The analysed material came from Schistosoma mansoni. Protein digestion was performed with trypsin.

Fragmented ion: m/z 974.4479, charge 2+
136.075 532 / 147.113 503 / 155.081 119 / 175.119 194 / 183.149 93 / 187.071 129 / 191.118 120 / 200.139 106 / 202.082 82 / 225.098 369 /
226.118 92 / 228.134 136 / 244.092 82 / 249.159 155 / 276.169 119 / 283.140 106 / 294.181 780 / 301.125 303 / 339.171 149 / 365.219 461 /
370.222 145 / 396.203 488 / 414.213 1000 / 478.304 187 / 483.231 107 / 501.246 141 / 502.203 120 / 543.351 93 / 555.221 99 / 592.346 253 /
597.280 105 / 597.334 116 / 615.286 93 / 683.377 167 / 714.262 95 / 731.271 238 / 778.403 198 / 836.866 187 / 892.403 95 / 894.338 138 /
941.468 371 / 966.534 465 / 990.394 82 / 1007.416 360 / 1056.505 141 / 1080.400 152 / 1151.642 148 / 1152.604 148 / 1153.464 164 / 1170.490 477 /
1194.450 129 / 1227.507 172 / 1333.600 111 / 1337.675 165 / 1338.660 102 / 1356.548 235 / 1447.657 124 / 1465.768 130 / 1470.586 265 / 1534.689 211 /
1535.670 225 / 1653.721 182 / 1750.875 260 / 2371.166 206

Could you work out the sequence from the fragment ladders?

The precursor at m/z 974.4479 with charge 2+ has a neutral mass of 1946.881 Da.

y series, read from the C-terminus, starting from water plus a proton (19.018):
y1 147.113: +128.095 = K
y2 294.181: +147.068 = F
y3 365.219: +71.038 = A
y4 478.304: +113.085 = L/I
y5 592.346: +114.042 = N
y7 778.403: +186.057 = a gap that fits A + D, or E + G (order open)
y8 941.468: +163.065 = Y
y9 1056.505: +115.037 = D
y11 1333.600: +277.095 = a gap that fits N + Y (order open)
y12 1447.657: +114.057 = N
y13 1534.689: +87.032 = S
Step from the last y ion to MH+: 413.20 = an unassigned stretch

b series, read from the N-terminus, starting from a proton (1.007):
b 414.213: +413.206 = an unassigned stretch
b 501.246: +87.033 = S
b 615.286: +114.040 = N
b 892.403: +277.117 = a gap that fits N + Y (order open)
b 1007.416: +115.013 = D
b 1170.490: +163.074 = Y
b 1227.507: +57.017 = G
b 1356.548: +129.041 = E
b 1470.586: +114.038 = N

These singly charged ions give only part of the sequence: [gap 413.206]SN[gap 277.117]DYGENLAFK. L is written for L/I.

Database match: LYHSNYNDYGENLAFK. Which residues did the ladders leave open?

LYH weighs 413.206, for the gap of 413.206.
YN weighs 277.106, for the gap of 277.117.
Its calculated mass is 1946.880 Da, and the precursor gives 1946.881.

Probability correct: 99%
Matched peaks: {"y1": 147.113, "y2": 294.181, "y3": 365.219, "y4": 478.304, "y5": 592.346, "y7": 778.403, "y8": 941.468, "y9": 1056.505, "y11": 1333.600, "y12": 1447.657, "y13": 1534.689, "b3": 414.213, "b4": 501.246, "b5": 615.286, "b7": 892.403, "b8": 1007.416, "b9": 1170.490, "b10": 1227.507, "b11": 1356.548, "b12": 1470.586, "y2-H2O": 276.169, "y14-H2O": 1653.721, "b3-H2O": 396.203, "b4-H2O": 483.231, "b5-H2O": 597.280, "b8-NH3": 990.394, "b9-NH3": 1153.464, "a2": 249.159, "GE internal": 187.071, "NL-CO internal": 200.139, "SN internal": 202.082, "HS internal": 225.098, "NL internal": 228.134, "EN internal": 244.092, "YHSN internal": 502.203, "imm(Y)": 136.075}